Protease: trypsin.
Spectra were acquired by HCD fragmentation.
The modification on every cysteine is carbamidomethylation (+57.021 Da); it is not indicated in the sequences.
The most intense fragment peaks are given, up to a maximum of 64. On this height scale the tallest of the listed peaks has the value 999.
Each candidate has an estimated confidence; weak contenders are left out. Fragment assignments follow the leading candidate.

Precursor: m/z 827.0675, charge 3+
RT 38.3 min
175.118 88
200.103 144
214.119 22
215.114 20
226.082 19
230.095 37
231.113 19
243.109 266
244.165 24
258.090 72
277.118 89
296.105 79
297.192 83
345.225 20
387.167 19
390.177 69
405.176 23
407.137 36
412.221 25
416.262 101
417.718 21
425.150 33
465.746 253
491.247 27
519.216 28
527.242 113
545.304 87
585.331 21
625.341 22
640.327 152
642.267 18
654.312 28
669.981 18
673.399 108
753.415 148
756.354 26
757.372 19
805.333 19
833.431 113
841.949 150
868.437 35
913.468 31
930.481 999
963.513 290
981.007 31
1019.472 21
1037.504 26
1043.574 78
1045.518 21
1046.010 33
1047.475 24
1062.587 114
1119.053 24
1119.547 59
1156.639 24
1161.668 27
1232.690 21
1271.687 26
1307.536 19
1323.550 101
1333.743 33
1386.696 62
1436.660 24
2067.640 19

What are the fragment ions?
[(930.481, "y8"), (243.109, "b2"), (465.746, "y8^2"), (640.327, "int PAKDDL"), (841.949, "y15^2"), (833.431, "y7"), (673.399, "y6"), (416.262, "y4"), (1323.550, "b11"), (277.118, "int FE"), (175.118, "y1"), (545.304, "y5"), (297.192, "int PAK"), (1043.574, "y9"), (258.090, "int PC"), (390.177, "b3"), (1386.696, "y12"), (1119.547, "y19^2 13C"), (230.095, "int PC-CO"), (913.468, "y8-NH3"), (981.007, "y17^2"), (519.216, "b4"), (1271.687, "y11"), (412.221, "int DPAK"), (1119.053, "y19^2"), (1156.639, "y10"), (405.176, "int QFE"), (1045.518, "y18^2"), (345.225, "y3"), (215.114, "a2"), (387.167, "int QFE-H2O"), (226.082, "b2-NH3")]

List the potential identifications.
[+43.0058]-AQFEYDPAKDDLIPCKEAGIR (firm, 99%)